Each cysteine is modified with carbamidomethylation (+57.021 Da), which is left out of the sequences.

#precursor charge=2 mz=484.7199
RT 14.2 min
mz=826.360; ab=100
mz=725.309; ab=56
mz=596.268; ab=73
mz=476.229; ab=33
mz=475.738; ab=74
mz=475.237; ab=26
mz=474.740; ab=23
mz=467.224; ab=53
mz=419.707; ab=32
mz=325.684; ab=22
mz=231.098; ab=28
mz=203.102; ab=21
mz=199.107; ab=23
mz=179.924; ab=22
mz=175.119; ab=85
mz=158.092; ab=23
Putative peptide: AATEEYER
ID confidence: secure
Chemical formula: C40H61N11O17 | Theoretical neutral mass: 967.4247 Da | Mass error: +0.6 ppm | Explained intensity: 63% | Backbone bonds with an ion: 5 of 7 | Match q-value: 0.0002 | Protein match: ATP-dependent DNA helicase RecG (recG, O67837) | Location: 592-599 | Protein's organism: Aquifex aeolicus | Observed mass: 967.425 Da
Peaks accounted for: 175.119 y1, 467.224 y3, 596.268 y4, 725.309 y5, 826.360 y6, 158.092 y1-NH3, 203.102 TE-CO internal, 231.098 TE internal

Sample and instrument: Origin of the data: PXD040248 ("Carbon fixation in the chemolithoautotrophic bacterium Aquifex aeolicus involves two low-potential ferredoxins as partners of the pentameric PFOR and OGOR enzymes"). organism=Aquifex aeolicus. Recorded for this sample: strain: VF5; material: cells; medium: SME mineral medium with H2/CO2 and thiosulfate; time: late exponential phase; extract: soluble fraction. The protein sample was treated with trypsin for digestion. Run on Q Exactive, fragmented with HCD.